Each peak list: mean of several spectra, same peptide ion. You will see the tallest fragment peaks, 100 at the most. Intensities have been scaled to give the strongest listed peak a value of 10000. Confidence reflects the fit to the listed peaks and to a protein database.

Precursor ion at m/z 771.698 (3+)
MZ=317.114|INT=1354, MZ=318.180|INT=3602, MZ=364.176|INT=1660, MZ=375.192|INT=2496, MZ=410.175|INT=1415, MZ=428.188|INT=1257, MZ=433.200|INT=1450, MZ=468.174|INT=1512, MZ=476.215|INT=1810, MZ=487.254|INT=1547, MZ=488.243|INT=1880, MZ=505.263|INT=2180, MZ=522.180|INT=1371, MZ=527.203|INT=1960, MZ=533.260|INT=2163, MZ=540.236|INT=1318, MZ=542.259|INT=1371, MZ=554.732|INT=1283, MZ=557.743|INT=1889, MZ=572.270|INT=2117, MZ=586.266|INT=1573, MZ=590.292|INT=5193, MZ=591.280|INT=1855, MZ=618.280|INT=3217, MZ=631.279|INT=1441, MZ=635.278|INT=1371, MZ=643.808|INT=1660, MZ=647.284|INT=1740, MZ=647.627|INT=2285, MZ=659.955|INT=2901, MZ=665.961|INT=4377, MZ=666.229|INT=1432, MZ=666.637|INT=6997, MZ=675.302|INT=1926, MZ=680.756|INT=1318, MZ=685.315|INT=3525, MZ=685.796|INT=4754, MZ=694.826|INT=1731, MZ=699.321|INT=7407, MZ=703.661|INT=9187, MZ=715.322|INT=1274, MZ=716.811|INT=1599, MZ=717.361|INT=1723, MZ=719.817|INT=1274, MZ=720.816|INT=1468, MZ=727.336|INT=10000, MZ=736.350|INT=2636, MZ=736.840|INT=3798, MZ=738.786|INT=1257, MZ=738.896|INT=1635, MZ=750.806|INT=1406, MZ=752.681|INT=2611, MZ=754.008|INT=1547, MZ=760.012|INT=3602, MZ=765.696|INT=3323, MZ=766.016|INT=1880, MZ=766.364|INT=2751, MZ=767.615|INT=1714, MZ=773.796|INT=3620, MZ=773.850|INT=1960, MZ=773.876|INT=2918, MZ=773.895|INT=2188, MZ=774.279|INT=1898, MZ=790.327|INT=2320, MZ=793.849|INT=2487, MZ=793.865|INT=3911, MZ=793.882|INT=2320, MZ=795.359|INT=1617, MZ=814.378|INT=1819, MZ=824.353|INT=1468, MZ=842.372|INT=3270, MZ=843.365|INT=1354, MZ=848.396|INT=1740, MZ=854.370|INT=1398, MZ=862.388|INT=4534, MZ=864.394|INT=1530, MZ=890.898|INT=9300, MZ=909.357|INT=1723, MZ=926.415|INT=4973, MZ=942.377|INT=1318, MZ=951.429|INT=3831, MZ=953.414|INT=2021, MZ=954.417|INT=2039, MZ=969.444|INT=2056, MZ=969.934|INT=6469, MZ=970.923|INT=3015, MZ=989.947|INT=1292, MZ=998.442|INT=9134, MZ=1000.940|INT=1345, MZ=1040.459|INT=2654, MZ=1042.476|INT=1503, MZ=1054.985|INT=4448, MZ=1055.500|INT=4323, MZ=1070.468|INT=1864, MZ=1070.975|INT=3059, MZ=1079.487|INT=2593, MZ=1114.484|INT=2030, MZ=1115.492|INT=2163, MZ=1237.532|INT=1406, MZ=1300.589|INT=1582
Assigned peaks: 727.336: b8 | 890.898: y15^2 | 703.661: y19^3 | 998.442: y18^2 | 969.934: y17^2 | 590.292: b7 | 926.415: y16^2 | 862.388: b16^2 | 1054.985: y19^2 | 665.961: y18^3 | 1055.500: y19^2 13C | 793.865: b15^2 | 951.429: y8 | 736.840: y12^2 13C | 318.180: b3 | 765.696: p-H2O^3 | 842.372: b9 | 736.350: y12^2 | 752.681: y20^3 | 375.192: b4 | 505.263: a6 | 533.260: b6 | 1115.492: y9 13C | 572.270: b7-H2O | 954.417: b18-NH3^2 | 1114.484: y9 | 557.743: y9^2 | 766.016: p-NH3^3 | 591.280: b12-H2O^2 | 814.378: a9 | 476.215: y8^2 | 364.176: b8^2 | 864.394: y7 | 824.353: b9-H2O | 631.279: y10^2 | 843.365: b9 13C | 989.947: y18-NH3^2
Assignment: GFLGSAGHDPLFYSHHSNVDR [high]
Elemental formula: C103H145N31O31
Calculated mass: 2312.0723 Da
Explained intensity: 50%
Bond coverage: 15 of 20

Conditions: The sample comes from Zea mays. The experiment used CID for fragmentation.